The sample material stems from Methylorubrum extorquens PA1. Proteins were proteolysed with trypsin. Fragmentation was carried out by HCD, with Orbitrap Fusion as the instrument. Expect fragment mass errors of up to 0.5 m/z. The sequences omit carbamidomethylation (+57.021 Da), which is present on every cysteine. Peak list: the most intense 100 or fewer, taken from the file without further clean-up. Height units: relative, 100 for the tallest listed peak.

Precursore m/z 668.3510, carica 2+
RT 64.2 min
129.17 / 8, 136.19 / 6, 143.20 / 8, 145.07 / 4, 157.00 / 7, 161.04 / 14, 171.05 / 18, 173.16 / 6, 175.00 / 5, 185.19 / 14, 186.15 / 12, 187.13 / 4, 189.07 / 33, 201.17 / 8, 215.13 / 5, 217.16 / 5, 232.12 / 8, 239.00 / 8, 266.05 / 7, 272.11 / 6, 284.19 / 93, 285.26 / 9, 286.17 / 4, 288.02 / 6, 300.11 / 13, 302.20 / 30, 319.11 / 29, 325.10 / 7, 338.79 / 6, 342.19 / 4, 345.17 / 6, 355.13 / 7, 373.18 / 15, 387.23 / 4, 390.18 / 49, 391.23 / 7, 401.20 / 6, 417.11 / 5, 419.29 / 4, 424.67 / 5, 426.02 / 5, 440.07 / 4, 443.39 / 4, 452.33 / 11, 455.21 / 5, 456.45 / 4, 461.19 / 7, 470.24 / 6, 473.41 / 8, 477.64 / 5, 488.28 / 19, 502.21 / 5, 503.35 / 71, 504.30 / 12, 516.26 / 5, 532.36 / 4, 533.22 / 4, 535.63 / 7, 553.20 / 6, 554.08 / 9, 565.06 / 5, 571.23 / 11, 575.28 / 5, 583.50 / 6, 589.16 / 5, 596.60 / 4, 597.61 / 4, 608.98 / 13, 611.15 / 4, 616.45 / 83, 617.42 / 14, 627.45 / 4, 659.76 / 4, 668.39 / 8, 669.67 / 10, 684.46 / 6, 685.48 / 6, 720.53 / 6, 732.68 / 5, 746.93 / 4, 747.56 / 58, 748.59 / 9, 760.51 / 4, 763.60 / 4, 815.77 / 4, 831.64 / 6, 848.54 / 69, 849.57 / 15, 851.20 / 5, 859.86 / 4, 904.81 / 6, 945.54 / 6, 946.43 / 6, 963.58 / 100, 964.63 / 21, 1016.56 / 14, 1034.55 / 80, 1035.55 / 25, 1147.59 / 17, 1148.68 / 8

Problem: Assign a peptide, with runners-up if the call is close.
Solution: TSLADTMIIASGR
Confidence: 0.99

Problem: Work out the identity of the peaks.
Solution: 161.04 is a2+, 171.05 is b2-H2O+, 189.07 is b2+, 215.13 is y2-NH3+, 232.12 is y2+, 284.19 is b3-H2O+, 302.20 is b3+, 319.11 is y3+, 345.17 is a4+, 355.13 is b4-H2O+, 373.18 is b4+ or y4-NH3+, 390.18 is y4+, 391.23 is y4+ M+1, 470.24 is b5-H2O+, 473.41 is y9-H2O++, 488.28 is b5+, 503.35 is y5+, 504.30 is y5+ M+1, 571.23 is b6-H2O+, 608.98 is y12-H2O++, 616.45 is y6+, 617.42 is y6+ M+1, 747.56 is y7+, 748.59 is y7+ M+1, 848.54 is y8+, 849.57 is y8+ M+1, 945.54 is y9-H2O+, 963.58 is y9+, 964.63 is y9+ M+1, 1016.56 is y10-H2O+, 1034.55 is y10+, 1035.55 is y10+ M+1, 1147.59 is y11+, 1148.68 is y11+ M+1